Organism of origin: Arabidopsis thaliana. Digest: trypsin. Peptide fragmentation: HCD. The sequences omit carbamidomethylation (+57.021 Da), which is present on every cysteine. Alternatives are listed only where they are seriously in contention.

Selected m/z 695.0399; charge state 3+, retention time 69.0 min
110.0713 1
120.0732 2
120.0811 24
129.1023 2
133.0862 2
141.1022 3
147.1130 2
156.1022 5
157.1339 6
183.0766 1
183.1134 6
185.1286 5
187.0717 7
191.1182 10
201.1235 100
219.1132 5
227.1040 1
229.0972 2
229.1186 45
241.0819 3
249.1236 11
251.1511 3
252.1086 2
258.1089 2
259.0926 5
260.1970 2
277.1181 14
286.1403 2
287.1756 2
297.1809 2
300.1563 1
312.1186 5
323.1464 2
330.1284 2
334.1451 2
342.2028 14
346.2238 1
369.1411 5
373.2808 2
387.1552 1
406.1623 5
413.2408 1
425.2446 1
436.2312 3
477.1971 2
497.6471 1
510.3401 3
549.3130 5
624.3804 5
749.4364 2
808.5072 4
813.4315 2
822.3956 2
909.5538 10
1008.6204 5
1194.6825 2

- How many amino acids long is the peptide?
  19 residues long.

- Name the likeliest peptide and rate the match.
  DILAFEEAGEVTIANHLLK
Posterior probability: 99%

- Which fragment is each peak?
  - 147.11: y1+
- 260.20: y2+
- 373.28: y3+
- 510.34: y4+
- 624.38: y5+
- 808.51: y7+
- 909.55: y8+
- 1008.62: y9+
- 1194.68: y11+
- 229.12: b2+
- 342.20: b3+
- 413.24: b4+
- 129.10: y1-H2O+
- 201.12: a2+
- 157.13: LA-CO internal
- 185.13: LA internal
- 187.07: GE internal
- 191.12: AF-CO internal
- 219.11: AF internal
- 241.08: EE-H2O internal
- 249.12: FE-CO internal
- 251.15: HL internal
- 252.11: NH internal
- 258.11: EAG internal
- 259.09: EE internal
- 277.12: FE internal
- 286.14: GEV internal
- 312.12: EEA-H2O internal
- 323.15: ANH internal
- 330.13: EEA internal
- 406.16: FEE internal
- 436.23: IANH internal
- 477.20: AFEE internal
- 110.07: imm. H
- 120.08: imm. F

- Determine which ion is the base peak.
  That peak, m/z 201.1235, is a2+: the first 2 residues (DI), charge 1+, minus CO.